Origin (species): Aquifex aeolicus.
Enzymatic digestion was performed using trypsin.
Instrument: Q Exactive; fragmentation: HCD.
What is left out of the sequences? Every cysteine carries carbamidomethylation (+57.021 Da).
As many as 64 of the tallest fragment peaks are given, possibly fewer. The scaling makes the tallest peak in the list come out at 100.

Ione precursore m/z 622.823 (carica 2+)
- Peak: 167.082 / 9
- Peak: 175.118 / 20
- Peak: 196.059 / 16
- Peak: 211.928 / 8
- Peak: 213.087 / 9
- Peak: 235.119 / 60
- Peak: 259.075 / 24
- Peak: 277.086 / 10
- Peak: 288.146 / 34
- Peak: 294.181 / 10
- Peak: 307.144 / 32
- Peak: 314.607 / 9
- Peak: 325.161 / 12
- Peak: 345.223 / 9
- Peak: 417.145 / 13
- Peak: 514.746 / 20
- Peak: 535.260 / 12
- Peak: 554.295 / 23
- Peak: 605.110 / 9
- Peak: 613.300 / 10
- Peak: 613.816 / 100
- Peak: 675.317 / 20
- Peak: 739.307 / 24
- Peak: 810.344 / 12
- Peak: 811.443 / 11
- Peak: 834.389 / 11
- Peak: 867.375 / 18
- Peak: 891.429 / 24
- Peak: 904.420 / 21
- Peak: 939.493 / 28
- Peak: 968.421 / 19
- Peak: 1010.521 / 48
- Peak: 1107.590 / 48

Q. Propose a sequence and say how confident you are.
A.
  HPAQSTTFTVR - 0.99

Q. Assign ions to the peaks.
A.
mz,ion
175.118,y1
811.443,y7
939.493,y8
1010.521,y9
1107.590,y10
554.295,y10²⁺
235.119,b2
288.146,b3-H2O
613.816,precursor-H2O²⁺

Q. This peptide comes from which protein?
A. Peroxiredoxin (aq_858, O67024), residues 116 to 126.

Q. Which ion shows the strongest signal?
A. The m/z 613.816 peak is precursor-H2O²⁺, meaning the whole peptide after loss of water.

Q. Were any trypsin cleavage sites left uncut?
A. Zero missed sites.

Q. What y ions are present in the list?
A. y1, y7, y8, y9 and y10.